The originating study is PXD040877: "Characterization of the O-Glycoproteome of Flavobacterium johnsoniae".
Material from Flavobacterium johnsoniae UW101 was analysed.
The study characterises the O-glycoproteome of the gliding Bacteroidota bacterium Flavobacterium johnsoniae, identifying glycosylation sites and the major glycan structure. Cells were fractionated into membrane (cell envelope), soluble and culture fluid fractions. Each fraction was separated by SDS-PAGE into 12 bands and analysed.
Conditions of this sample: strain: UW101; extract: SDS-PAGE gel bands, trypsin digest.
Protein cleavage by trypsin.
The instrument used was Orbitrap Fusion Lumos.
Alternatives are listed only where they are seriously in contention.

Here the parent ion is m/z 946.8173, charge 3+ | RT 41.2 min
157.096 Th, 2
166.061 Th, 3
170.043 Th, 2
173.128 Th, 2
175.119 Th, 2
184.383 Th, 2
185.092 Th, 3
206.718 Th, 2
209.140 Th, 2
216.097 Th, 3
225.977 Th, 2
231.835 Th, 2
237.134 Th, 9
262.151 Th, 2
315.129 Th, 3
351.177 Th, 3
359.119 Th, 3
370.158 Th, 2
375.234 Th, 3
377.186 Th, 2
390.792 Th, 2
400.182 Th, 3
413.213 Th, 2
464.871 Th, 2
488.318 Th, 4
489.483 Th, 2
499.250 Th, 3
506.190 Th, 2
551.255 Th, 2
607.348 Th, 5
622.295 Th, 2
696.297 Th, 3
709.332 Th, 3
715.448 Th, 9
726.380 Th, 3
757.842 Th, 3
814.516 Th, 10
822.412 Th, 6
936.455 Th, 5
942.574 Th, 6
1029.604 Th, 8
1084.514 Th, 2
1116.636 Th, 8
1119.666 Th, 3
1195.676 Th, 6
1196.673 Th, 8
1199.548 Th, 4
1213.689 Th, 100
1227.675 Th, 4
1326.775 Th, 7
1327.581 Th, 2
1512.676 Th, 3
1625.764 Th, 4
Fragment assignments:
175.119,y1 +R
262.151,y2 +S
375.234,y3 +L
488.318,y4 +I
715.448,y6 +NL
814.516,y7 +V
942.574,y8 +Q
1029.604,y9 +S
1116.636,y10 +S
1213.689,y11 +P
607.348,y11++
1326.775,y12 +L
237.134,b2 +VH
351.177,b3 +N
551.255,b5 +GE(me)
622.295,b6 +A
709.332,b7 +S
822.412,b8 +L
936.455,b9 +N
1327.581,b12 +FDE
1512.676,b14 +NA
1625.764,b15 +L
1195.676,y11-H2O
1196.673,y11-NH3
209.140,a2
157.096,internal-PS-CO
185.092,internal-PS
216.097,internal-SQ
315.129,internal-NGE(me)
359.119,internal-DEN
400.182,internal-PSSQ
499.250,internal-PSSQV
506.190,internal-NFDE
Candidates:
1. VHNGE(me)ASLNFDENALPSSQVNLILSR	fairly high, 85%
Mods: methylation on E5 | Chemical formula: C122H196N36O42 | Calculated mass: 2837.4308 Da | Precursor mass error: -0.3 ppm | Share of listed intensity explained: 84% | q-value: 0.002 | Taxon: Flavobacterium johnsoniae